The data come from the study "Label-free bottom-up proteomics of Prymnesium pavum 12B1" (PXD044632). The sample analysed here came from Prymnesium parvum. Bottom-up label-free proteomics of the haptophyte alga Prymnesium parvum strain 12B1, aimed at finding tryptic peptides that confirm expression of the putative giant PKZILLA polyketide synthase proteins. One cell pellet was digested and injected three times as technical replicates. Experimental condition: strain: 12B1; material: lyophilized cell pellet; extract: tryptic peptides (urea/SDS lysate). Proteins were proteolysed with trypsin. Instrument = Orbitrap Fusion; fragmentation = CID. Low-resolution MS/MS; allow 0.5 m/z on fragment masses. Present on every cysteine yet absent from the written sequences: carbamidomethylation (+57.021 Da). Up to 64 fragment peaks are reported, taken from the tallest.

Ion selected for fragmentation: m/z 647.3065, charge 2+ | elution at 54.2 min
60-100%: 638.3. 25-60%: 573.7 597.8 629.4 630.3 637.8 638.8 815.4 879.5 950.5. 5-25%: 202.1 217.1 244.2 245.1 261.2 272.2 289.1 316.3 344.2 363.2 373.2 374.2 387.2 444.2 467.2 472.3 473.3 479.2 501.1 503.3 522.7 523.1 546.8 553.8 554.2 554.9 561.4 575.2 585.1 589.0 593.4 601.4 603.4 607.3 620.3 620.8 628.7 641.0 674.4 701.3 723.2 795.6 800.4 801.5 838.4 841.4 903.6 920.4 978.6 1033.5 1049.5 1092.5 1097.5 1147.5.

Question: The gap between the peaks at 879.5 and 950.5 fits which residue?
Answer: The peaks are 71.0 apart, matching alanine (A) with residue mass 71.0.

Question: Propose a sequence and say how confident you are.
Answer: FPVACVTEENK
Posterior probability: 0.99
Runners-up: n/a

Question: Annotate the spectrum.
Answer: [(217.1, "a2"), (244.2, "y2-NH3"), (245.1, "b2"), (261.2, "y2"), (316.3, "a3"), (344.2, "b3"), (373.2, "y3-NH3"), (387.2, "a4"), (573.7, "y10²⁺"), (575.2, "b5"), (620.3, "y5"), (638.3, "p-H2O²⁺"), (674.4, "b6"), (701.3, "y6-H2O"), (879.5, "y7"), (950.5, "y8"), (1033.5, "b9"), (1049.5, "y9"), (1147.5, "b10")]

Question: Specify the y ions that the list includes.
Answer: y2, y5, y7, y8, y9 and y10.

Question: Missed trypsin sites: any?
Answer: No.

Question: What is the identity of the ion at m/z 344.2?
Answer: The peak at m/z 344.2 is the ion b3, which here means the first 3 residues (FPV), charge 1+.